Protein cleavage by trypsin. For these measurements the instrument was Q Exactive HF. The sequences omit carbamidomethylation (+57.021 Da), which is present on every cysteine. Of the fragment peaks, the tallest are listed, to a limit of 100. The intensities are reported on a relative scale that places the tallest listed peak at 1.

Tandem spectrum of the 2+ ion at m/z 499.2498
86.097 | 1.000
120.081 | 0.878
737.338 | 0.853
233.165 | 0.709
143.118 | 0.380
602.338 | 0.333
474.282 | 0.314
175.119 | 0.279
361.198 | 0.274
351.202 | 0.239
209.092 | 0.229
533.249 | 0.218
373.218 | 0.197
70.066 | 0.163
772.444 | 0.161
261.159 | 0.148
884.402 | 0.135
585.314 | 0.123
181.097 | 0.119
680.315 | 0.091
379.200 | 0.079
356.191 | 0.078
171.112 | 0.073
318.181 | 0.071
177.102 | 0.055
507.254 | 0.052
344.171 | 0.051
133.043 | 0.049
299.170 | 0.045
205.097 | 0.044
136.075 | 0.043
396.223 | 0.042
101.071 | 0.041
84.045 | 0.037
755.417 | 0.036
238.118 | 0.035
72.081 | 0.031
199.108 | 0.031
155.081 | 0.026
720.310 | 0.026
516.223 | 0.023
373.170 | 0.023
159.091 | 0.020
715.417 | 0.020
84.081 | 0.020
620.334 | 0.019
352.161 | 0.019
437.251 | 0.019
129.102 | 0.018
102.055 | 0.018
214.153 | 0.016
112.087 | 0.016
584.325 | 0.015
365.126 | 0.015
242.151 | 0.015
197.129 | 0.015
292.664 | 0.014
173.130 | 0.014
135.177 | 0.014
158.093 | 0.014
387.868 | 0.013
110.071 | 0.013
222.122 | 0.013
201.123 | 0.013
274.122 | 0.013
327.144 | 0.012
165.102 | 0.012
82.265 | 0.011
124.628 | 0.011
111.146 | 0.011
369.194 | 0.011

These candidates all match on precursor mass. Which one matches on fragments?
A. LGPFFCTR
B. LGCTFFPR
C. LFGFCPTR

C fits best.

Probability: 99%
What each peak is:
  70.066 imm P
  86.097 imm L/I
  112.087 imm R-NH3
  120.081 imm F
  133.043 imm C(cam)
  158.093 y1-NH3
  171.112 int PT-CO
  175.119 y1
  177.102 int FG-CO
  181.097 int PT-H2O
  199.108 int PT
  205.097 int FG
  233.165 a2
  261.159 b2
  318.181 b3
  356.191 y3-NH3
  365.126 int GFC
  373.218 y3
  516.223 y4-NH3
  533.249 y4
  680.315 y5
  720.310 y6-NH3
  737.338 y6
  884.402 y7